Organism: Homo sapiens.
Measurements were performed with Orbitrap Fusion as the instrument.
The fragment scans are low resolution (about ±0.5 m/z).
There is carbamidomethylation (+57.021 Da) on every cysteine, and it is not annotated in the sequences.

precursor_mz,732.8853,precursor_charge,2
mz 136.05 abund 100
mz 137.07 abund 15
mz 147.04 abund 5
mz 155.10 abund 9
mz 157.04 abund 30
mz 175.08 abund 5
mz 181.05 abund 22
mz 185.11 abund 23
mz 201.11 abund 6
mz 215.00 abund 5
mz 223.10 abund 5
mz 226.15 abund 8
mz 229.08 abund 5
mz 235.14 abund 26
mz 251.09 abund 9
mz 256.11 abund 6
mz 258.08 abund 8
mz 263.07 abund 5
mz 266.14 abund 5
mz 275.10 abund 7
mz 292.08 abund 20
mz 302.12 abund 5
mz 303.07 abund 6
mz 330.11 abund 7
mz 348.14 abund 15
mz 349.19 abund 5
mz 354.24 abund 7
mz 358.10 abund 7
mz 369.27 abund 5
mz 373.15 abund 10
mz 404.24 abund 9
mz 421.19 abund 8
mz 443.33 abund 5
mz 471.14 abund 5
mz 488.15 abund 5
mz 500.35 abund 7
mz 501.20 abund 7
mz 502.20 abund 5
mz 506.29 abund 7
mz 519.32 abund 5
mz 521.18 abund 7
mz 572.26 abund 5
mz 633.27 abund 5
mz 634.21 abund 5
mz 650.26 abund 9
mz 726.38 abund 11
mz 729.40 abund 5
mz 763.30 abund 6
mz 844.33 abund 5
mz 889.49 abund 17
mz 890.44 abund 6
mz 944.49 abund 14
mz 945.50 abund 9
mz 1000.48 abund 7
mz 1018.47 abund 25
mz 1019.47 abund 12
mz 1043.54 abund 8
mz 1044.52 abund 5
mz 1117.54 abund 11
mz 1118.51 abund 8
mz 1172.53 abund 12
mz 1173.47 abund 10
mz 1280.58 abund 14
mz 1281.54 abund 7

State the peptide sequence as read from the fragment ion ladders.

For the precursor at m/z 732.8853 in charge state 2+, the neutral mass is 1463.756 Da.

y ladder as read from the C-terminus, with water plus a proton (19.018) as the base:
y ion 155.10: +136.08 = an unassigned stretch
y ion 256.11: +101.01 = T
y ion 369.27: +113.16 = L/I
y ion 506.29: +137.02 = H
y ion 726.38: +220.09 = a gap that could be G + Y
y ion 889.49: +163.11 = Y
y ion 1018.47: +128.98 = E
y ion 1117.54: +99.07 = V
y ion 1280.58: +163.04 = Y
Gap between the last y ion and the whole peptide (MH+): 184.18 = a gap that could be A + L/I, or P + S

In the b series, reading runs from the N-terminus and begins at a proton (1.007):
b2 185.11: +184.10 = a gap that could be A + L/I, or P + S
b3 348.14: +163.03 = Y

Sequence with mass gaps: [184.10 Da]YVEY[220.09 Da]HLT[136.08 Da]. Read L as L or I.

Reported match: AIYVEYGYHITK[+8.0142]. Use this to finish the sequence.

184.10 = AI (calculated 184.121)
220.09 = GY (calculated 220.085)
136.08 = K[+8.0142] (calculated 136.109)
Its calculated mass is 1463.754 Da, and the precursor gives 1463.756.

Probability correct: 0.99
Peak labels: 136.05 (imm(Y)), 157.04 (a2), 1018.47 (y8), 185.11 (b2), 889.49 (y7), 348.14 (b3), 1280.58 (y10), 1019.47 (y8 M+1), 726.38 (y6), 1117.54 (y9), 155.10 (y1), 1118.51 (y9 M+1), 506.29 (y4), 330.11 (b3-H2O), 1000.48 (y8-H2O), 1281.54 (y10 M+1), 890.44 (y7 M+1), 256.11 (y2), 369.27 (y3)